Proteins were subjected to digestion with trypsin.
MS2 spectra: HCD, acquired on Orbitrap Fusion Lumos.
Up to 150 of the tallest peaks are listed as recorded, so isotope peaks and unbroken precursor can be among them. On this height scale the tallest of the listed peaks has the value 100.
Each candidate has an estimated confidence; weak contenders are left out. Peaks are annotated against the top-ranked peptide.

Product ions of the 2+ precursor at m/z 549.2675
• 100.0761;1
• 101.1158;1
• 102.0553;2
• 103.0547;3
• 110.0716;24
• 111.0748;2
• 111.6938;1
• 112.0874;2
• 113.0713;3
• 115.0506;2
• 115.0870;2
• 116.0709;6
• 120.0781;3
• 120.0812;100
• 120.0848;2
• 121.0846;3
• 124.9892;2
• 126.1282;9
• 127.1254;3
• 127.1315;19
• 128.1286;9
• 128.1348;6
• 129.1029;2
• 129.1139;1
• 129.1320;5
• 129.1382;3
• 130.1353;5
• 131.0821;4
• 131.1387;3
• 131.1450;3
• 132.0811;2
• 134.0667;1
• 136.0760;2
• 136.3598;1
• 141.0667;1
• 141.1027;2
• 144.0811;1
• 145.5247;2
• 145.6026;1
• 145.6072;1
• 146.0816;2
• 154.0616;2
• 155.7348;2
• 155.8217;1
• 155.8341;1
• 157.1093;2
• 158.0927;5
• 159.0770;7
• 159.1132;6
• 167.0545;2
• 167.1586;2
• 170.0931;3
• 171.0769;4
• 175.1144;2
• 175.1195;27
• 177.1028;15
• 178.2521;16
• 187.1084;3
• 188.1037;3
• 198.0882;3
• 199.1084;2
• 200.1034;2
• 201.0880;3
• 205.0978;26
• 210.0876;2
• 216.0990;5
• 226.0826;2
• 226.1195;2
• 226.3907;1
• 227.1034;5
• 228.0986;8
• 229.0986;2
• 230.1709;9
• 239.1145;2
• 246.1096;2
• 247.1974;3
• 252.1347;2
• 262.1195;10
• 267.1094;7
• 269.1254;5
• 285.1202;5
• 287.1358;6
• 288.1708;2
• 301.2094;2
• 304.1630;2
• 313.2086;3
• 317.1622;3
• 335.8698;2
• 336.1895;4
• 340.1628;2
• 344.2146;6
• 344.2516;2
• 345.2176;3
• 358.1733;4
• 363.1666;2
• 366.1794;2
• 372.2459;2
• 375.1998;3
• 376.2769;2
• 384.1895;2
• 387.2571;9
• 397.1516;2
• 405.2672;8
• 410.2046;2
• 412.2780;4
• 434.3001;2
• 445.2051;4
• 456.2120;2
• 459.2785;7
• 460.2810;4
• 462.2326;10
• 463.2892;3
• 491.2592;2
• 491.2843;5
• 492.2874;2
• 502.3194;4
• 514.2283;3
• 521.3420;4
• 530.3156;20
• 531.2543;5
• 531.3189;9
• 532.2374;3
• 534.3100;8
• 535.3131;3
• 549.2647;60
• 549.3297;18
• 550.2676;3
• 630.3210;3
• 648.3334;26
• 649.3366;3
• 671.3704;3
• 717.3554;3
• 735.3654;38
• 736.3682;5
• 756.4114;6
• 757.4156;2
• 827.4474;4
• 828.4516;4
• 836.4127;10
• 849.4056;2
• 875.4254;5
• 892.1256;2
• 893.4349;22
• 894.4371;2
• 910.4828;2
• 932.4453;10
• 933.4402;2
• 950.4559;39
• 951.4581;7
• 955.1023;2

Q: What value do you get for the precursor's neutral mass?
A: Computed: 1096.520 Da. Method: (m/z − 1.00728) × 2.

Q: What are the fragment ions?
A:
y1 175.1195
y2 304.1630
y3 375.1998
y4 462.2326
y6 648.3334
y7 735.3654
y8 836.4127
y9 893.4349
y10 950.4559
b2 205.0978
b3 262.1195
b4 363.1666
y1-H2O 157.1093
y1-NH3 158.0927
y2-NH3 287.1358
y3-NH3 358.1733
y4-NH3 445.2051
y5-NH3 532.2374
y6-H2O 630.3210
y7-H2O 717.3554
y9-H2O 875.4254
y10-H2O 932.4453
b6-H2O 531.2543
a2 177.1028
precursor++ 549.2647
internal GG 115.0506
internal GT-CO 131.0821
internal GT-H2O 141.0667
internal GT 159.0770
internal SV-CO 159.1132
internal SV 187.1084
internal GGT-H2O 198.0882
internal AE 201.0880
internal GGT 216.0990
internal GTS-H2O 228.0986
internal GTS 246.1096
immonium E 102.0553
immonium R-NH3 112.0874
immonium F 120.0812
immonium R 129.1139
reporter ion 126.1282
reporter ion 127.1254
reporter ion 127.1315
reporter ion 128.1286
reporter ion 128.1348
reporter ion 129.1320
reporter ion 129.1382
reporter ion 130.1353
reporter ion 131.1387
reporter ion 131.1450
immonium F isotope 121.0846
y6 isotope 649.3366
y7 isotope 736.3682
y9 isotope 894.4371
y10 isotope 951.4581

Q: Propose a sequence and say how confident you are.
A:
1. FGGTSVSSAER (confidence 99%)

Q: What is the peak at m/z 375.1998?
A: The peak at m/z 375.1998 is the ion y3, which here means the last 3 residues (AER), charge 1+.